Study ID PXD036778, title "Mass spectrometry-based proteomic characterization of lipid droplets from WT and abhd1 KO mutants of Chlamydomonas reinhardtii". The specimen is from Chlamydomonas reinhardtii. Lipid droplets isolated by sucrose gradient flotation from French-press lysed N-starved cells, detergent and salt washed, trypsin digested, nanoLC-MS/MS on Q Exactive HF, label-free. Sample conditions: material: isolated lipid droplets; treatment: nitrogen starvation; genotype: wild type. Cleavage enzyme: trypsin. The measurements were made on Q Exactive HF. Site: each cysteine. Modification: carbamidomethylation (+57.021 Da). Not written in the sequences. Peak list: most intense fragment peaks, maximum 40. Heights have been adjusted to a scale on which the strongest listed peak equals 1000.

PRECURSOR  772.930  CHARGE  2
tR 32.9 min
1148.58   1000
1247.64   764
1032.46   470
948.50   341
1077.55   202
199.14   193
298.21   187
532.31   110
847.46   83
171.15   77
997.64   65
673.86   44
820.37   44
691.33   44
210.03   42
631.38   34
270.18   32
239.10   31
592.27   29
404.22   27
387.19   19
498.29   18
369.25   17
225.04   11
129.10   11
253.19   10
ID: VVVVAETSEVKQEK (prob. 99%)
Formula: C67H117N17O24
Theoretical neutral mass: 1543.8457 Da
Matched intensity: 80%
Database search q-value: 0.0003
Taxon: Chlamydomonas reinhardtii
Marked peaks: [(129.10, "y_1-H2O+"), (171.15, "a_2+"), (199.14, "b_2+"), (270.18, "internal-VVA"), (298.21, "b_3+"), (369.25, "internal-VVVA"), (387.19, "y_3-NH3+"), (404.22, "y_3+"), (532.31, "y_4+"), (631.38, "y_5+"), (673.86, "y_12++"), (847.46, "y_7+"), (948.50, "y_8+"), (1077.55, "y_9+"), (1148.58, "y_10+"), (1247.64, "y_11+")]